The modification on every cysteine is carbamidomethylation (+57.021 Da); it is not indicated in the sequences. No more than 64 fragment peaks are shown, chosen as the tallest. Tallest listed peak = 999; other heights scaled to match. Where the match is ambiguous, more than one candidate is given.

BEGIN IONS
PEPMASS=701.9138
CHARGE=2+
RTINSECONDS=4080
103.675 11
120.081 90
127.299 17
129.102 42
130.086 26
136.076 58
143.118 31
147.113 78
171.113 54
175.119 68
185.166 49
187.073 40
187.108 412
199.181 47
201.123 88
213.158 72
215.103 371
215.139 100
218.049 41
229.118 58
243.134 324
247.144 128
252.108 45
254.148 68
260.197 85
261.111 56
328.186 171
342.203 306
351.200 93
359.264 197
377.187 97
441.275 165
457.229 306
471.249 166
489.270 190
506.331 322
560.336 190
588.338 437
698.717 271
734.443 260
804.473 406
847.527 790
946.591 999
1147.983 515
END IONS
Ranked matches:
* DVIEVLEVFVLK: almost certain
Monoisotopic mass: 1401.8119 Da | Matched intensity: 66% | Precursor neutral mass: 1401.813 Da | Order not fixed by the main ion series: D1-V2, E7-V8
What each peak is: 147.113 y1; 260.197 y2; 359.264 y3; 506.331 y4; 734.443 y6; 847.527 y7; 946.591 y8; 215.103 b2; 328.186 b3; 457.229 b4; 129.102 y1-H2O; 130.086 y1-NH3; 187.108 a2; 185.166 int(VI-CO); 201.123 int(EV-CO); 213.158 int(VI); 215.139 int(IE-CO); 229.118 int(EV); 243.134 int(IE); 247.144 int(VF); 342.203 int(VIE); 489.270 int(LEVF); 120.081 Imm-F

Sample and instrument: Sampled organism(s): Polytomella sp. SAG 198.80. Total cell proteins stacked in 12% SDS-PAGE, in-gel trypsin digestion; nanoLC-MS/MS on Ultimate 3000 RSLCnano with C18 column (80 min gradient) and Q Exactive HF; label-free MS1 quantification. The proteins were cleaved with trypsin. Run on Q Exactive HF.